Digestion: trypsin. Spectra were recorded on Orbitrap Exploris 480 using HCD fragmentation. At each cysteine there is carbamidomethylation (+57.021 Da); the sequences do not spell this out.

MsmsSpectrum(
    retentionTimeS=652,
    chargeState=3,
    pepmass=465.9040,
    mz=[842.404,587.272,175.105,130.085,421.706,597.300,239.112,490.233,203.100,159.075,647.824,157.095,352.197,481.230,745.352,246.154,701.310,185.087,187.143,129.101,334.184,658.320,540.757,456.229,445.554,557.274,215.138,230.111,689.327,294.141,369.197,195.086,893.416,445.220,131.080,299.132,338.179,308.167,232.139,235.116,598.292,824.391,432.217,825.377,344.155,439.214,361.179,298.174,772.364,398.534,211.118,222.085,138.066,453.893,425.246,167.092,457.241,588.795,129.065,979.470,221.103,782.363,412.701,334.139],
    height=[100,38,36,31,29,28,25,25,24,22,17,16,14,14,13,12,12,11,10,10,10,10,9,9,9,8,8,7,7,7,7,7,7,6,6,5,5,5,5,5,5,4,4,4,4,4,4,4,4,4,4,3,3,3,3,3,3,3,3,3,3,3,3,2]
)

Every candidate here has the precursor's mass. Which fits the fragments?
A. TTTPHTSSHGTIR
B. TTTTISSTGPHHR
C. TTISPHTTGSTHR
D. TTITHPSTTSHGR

D; TTITHPSTTSHGR.

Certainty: high, 99%
Assigned peaks: 232.139 = y2+ +GR | 369.197 = y3+ +H | 456.229 = y4+ +S | 557.274 = y5+ +T | 658.320 = y6+ +T | 745.352 = y7+ +S | 842.404 = y8+ +P | 421.706 = y8++ | 979.470 = y9+ +H | 490.233 = y9++ | 540.757 = y10++ +T | 597.300 = y11++ +I | 398.534 = y11+++ | 647.824 = y12++ +T | 432.217 = y12+++ | 203.100 = b2+ +TT | 824.391 = y8-H2O+ | 825.377 = y8-NH3+ | 412.701 = y8-H2O++ | 481.230 = y9-H2O++ | 185.087 = b2-H2O+ | 298.174 = b3-H2O+ | 175.105 = a2+ | 167.092 = int HG-CO | 187.143 = int TI-CO | 195.086 = int HG | 211.118 = int TH-CO | 215.138 = int TI | 221.103 = int TH-H2O | 235.116 = int HP | 239.112 = int TH | 334.184 = int ITH-H2O | 352.197 = int ITH
Probably mixed in: TGANPEDAR [z=2] - 159.075 = b2+ | 230.111 = b3+ | 246.154 = y2+ | 344.155 = b4+ | 361.179 = y3+ | 587.272 = y5+ | 701.310 = y6+